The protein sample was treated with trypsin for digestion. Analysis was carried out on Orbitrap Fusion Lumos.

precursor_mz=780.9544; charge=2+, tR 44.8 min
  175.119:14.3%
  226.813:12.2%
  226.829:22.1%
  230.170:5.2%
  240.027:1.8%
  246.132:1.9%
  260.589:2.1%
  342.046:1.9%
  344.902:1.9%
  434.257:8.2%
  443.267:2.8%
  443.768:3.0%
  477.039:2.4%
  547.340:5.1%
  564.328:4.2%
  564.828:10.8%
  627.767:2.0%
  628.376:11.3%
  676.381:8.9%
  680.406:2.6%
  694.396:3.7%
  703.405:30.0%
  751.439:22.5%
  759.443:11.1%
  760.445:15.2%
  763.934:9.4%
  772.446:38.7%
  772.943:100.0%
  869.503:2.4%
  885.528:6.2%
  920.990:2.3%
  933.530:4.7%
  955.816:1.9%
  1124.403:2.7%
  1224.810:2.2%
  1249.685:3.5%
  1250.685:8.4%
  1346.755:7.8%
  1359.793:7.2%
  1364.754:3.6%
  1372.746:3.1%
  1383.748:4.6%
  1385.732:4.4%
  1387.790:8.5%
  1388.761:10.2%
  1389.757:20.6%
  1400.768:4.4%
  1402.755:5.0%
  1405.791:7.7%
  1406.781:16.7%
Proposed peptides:
#1 (+304.21)-EIETRPGSIVR | 98%
Modifications: a TMTpro tag on the N-terminus
Monoisotopic mass: 1559.8956 Da
Mass error: -0.9 ppm
Matched intensity: 22%
Matched peaks:
- 175.119: y1
- 628.376: y6
- 885.528: y8
- 443.267: y8(2+)
- 564.328: y10(2+)
- 434.257: b1
- 547.340: b2
- 676.381: b3
- 933.530: b5
- 772.446: precursor-17(2+)
- 443.768: y8(2+)+i